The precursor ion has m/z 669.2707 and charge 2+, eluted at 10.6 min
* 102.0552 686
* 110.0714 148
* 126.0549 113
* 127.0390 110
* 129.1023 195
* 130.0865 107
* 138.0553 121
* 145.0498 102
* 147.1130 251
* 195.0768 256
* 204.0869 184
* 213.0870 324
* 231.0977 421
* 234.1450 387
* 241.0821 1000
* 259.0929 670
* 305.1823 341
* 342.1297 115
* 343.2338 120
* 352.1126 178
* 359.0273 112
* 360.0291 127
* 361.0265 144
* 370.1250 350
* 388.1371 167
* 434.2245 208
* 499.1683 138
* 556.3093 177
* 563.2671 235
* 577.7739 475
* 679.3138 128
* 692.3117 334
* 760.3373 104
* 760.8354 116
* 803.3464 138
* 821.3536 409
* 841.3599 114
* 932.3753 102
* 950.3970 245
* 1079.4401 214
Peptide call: EEEEEEEEASK
Match probability: 98%
Close rivals: none found
Chemical formula: C52H80N12O29; Precursor mass error: +8.5 ppm; Explained intensity: 66%; Backbone bonds with an ion: 9 of 10; Measured neutral mass: 1336.527 Da; Order not shown by the fragments: none
Peak annotations: y1 147.11; y2 234.15; y3 305.18; y4 434.22; y5 563.27; y6 692.31; y7 821.35; y8 950.40; y9 1079.44; b2 259.09; b3 388.14; y1-H2O 129.10; y1-NH3 130.09; y7-H2O 803.35; b2-H2O 241.08; b3-H2O 370.13; b4-H2O 499.17; a1 102.06; a2 231.10

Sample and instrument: Organism: Mus musculus. Whole mouse brain lysed in SDC, reduced/alkylated, trypsin digested, HLB-SPE cleanup; Easy-nLC 1000 with 7 cm C18-AQ column, 12 or 120 min gradients, Q Exactive positive mode, top-15 DDA HCD. Sample details: material: brain tryptic digest; dose: 100 ng peptide injected. The proteins underwent trypsin digestion. The instrument was Q Exactive, and the fragmentation method was HCD.